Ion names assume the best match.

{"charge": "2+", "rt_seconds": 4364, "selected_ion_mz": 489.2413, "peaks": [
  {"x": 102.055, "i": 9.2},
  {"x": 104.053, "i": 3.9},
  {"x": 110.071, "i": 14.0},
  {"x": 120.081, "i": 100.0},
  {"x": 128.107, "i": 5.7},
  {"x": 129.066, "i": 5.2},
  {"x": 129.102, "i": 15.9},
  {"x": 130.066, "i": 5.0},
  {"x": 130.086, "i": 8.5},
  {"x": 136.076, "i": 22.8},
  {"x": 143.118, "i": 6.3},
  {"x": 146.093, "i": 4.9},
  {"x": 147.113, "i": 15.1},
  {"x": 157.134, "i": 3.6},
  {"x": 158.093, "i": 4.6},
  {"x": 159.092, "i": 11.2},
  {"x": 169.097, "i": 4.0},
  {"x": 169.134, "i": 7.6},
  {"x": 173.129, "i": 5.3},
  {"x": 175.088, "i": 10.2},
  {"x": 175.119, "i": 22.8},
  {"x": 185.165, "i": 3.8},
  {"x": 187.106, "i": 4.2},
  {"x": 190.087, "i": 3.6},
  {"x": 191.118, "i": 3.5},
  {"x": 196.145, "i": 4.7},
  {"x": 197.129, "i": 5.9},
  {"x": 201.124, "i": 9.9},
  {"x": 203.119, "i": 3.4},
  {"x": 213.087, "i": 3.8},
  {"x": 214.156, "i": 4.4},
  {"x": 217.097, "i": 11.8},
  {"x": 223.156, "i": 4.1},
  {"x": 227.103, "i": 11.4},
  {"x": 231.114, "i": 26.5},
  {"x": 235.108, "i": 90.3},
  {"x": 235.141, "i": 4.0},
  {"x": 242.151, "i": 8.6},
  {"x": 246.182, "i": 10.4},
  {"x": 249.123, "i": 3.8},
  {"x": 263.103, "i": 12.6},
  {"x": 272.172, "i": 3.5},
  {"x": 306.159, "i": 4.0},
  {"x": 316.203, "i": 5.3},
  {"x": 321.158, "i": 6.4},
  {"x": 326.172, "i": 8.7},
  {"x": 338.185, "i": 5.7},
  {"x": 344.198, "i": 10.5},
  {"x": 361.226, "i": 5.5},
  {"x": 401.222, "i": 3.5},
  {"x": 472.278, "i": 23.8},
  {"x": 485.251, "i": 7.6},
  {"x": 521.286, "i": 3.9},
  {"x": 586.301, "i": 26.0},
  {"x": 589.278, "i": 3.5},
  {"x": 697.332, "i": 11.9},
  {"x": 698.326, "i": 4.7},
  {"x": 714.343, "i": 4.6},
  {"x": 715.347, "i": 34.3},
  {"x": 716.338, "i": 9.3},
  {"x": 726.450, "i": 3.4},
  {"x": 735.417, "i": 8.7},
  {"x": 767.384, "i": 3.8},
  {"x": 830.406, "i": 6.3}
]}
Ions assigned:
y1 +K	147.113
y2 +V	246.182
y4 +PE	472.278
y7 +DGW	830.406
b2 +FD	263.103
y1-H2O	129.102
y1-NH3	130.086
a2	235.108
int PEV	326.172
E immonium	102.055
F immonium	120.081
W immonium	159.092
Possible peptides:
1. FDGWPEVK: high, 98%
Mods: none
Theoretical neutral mass: 976.4654 Da
Mass error: +2.7 ppm
Backbone bonds with an ion: 5 of 7
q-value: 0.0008

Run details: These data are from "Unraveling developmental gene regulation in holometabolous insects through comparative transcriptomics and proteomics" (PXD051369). Organism of origin: Bombyx mori. The proteins underwent trypsin digestion. Recorded with HCD fragmentation (instrument: Orbitrap Exploris 480).